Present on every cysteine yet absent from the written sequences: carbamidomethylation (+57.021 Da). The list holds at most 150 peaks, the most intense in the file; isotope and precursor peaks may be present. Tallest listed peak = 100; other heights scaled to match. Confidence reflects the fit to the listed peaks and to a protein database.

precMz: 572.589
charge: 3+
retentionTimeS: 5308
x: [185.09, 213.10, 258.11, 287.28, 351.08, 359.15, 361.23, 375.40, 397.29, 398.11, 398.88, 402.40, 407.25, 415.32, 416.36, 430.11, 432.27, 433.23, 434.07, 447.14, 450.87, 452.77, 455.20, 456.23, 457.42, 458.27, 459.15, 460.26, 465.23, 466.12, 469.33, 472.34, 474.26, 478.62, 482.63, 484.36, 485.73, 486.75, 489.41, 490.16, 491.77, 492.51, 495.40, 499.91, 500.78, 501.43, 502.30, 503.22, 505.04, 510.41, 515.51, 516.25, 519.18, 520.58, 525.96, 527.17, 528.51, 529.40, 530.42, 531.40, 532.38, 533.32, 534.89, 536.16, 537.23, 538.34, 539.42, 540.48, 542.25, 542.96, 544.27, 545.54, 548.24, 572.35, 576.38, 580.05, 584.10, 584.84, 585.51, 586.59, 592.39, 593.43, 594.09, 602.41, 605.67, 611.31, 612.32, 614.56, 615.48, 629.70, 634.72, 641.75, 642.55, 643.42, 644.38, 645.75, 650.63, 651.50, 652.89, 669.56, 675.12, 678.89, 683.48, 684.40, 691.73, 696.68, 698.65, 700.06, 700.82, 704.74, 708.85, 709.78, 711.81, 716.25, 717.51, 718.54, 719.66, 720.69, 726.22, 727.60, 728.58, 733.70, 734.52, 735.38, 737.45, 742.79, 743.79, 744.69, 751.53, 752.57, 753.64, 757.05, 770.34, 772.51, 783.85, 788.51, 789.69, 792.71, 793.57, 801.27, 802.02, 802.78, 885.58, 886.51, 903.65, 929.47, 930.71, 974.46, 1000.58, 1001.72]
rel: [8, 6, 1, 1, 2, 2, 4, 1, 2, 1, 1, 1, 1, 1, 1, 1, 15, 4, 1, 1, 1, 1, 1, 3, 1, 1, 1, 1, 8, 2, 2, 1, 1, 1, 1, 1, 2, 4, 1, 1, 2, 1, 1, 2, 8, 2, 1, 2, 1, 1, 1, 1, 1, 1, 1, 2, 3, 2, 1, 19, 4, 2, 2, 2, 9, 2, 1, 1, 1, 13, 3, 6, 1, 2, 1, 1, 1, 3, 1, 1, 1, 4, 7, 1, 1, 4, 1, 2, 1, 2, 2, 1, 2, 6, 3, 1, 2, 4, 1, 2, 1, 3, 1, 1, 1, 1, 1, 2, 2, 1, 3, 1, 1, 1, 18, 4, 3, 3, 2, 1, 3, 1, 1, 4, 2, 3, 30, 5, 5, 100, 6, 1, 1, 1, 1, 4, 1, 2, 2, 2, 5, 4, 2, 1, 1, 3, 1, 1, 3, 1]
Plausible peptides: none found
Measured neutral mass: 1714.745 Da

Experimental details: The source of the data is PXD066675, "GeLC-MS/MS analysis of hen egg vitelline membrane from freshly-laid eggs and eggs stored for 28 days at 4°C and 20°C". Species sampled: Gallus gallus. Sample details: strain: Lohmann Tradition laying hens; material: egg vitelline membrane; time: 28 days storage; treatment: storage at 20 °C. The digest was prepared with trypsin. Run on LTQ Orbitrap Velos. Fragment tolerance: 0.5 m/z.